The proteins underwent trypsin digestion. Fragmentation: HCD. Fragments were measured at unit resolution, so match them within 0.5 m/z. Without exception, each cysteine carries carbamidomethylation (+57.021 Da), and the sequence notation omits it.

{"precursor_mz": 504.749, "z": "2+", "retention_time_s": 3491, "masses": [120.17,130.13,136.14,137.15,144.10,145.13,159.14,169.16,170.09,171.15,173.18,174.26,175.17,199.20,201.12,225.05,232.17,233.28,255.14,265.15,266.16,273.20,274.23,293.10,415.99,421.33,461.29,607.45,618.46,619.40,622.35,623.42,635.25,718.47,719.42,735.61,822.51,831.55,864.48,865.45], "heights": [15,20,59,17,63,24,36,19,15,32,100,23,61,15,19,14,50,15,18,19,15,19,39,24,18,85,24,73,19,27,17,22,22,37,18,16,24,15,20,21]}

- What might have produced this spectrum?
  - EGSQWFVR (prob. 0.99)

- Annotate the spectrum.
  175.17	y1
274.23	y2
421.33	y3
607.45	y4
735.61	y5
822.51	y6
169.16	b2-H2O
120.17	imm(F)

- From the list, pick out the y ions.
  y1, y2, y3, y4, y5 and y6.